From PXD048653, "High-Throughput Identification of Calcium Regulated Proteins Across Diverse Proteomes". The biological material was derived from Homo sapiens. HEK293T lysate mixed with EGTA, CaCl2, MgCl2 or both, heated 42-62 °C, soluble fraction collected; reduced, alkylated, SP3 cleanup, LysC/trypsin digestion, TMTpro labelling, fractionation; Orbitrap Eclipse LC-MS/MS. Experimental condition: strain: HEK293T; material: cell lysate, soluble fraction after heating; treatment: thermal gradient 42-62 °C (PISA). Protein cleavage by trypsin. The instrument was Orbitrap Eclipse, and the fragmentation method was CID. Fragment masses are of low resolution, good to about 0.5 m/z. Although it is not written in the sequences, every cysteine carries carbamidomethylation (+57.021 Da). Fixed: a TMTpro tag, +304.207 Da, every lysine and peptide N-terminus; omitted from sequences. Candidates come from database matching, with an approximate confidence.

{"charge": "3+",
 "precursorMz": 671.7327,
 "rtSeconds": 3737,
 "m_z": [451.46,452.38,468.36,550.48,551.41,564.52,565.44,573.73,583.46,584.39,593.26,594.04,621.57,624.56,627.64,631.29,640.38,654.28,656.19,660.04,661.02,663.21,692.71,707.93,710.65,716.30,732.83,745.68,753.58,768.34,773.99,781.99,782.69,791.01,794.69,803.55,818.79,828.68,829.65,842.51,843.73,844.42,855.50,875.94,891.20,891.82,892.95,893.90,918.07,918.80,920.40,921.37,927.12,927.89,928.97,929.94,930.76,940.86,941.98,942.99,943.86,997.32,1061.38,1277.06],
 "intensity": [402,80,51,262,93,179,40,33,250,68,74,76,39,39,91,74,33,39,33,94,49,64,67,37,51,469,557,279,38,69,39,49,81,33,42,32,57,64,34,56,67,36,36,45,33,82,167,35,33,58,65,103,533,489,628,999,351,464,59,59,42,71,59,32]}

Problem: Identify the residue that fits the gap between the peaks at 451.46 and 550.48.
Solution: The difference is 99.02, which corresponds to valine (V), residue mass 99.07.

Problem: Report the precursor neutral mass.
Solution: Evaluating 3 × (m/z − 1.00728) gives 2012.176 Da.

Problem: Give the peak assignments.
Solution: 451.46 (y1), 550.48 (y2), 828.68 (y4), 716.30 (y7++), 468.36 (b1), 583.46 (b2), 640.38 (b3), 753.58 (b4), 732.83 (b7++), 781.99 (b8++), 452.38 (y1 M+1), 551.41 (y2 M+1), 584.39 (b2 M+1), 829.65 (y4 M+1)

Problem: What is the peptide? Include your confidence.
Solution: YDGLKYDVK (99%)